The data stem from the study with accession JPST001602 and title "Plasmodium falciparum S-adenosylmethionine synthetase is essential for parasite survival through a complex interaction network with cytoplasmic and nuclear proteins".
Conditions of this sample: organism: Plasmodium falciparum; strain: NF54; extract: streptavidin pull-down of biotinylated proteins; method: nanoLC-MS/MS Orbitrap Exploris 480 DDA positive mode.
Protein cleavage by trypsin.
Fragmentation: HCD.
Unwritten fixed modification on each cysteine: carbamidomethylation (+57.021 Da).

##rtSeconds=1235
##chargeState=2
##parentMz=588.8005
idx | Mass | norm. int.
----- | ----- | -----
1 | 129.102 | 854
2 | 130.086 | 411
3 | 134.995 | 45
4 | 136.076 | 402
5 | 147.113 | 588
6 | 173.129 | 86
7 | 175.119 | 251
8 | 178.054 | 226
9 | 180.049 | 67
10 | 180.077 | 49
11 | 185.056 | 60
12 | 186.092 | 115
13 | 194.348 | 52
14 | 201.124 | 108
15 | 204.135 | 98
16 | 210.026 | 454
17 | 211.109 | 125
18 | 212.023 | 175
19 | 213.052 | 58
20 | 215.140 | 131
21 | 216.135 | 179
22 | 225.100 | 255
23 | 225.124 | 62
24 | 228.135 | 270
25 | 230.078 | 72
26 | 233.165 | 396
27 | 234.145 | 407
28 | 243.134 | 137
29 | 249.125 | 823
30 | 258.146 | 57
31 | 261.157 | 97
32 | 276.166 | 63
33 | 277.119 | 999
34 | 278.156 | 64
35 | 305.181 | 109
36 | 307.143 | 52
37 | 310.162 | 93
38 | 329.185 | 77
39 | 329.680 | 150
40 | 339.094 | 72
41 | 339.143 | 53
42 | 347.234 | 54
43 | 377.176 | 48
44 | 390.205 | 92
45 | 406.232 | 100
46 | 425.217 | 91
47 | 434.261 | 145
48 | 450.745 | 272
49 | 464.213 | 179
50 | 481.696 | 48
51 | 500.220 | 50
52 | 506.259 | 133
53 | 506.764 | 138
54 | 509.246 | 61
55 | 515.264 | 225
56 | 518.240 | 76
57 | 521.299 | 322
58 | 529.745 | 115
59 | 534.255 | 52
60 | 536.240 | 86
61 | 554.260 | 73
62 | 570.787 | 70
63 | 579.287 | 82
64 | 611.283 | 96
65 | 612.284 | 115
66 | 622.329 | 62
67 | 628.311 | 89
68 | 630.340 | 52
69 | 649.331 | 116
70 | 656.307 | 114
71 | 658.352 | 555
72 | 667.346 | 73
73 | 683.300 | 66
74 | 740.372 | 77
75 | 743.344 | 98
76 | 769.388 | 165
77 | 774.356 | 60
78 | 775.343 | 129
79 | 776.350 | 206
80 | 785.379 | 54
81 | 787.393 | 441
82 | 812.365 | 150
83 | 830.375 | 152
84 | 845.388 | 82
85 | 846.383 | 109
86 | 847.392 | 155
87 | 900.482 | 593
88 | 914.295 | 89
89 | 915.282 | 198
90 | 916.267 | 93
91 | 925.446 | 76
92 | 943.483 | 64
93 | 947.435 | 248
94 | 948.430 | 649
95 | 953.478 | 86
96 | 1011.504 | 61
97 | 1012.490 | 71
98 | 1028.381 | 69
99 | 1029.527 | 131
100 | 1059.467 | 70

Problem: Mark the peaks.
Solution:
  129.102 y1-H2O
  130.086 y1-NH3
  147.113 y1
  173.129 int. SI-CO
  201.124 int. SI
  215.140 int. EL-CO
  216.135 y2-H2O
  225.100 int. HS
  225.124 int. EL-H2O
  234.145 y2
  243.134 int. EL
  249.125 a2
  277.119 b2
  329.680 y6^2+
  347.234 y3
  390.205 b3
  425.217 int. HSSI
  434.261 y4
  450.745 y8^2+
  506.259 y9-H2O^2+
  506.764 y9-H2O^2+ M+1
  515.264 y9^2+
  521.299 y5
  628.311 a5
  656.307 b5
  658.352 y6
  743.344 b6
  769.388 y7-H2O
  787.393 y7
  812.365 b7-H2O
  830.375 b7
  900.482 y8
  925.446 b8-H2O
  1011.504 y9-H2O
  1012.490 b9-H2O
  1029.527 y9

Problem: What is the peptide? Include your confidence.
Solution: FELEHSSISK (almost certain, 99%)

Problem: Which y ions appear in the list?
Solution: y1, y2, y3, y4, y5, y6, y7, y8 and y9.

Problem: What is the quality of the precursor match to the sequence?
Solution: We calculate m/z 588.7984, so the error is +3.6 ppm.

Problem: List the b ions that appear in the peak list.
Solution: b2, b3, b5, b6 and b7.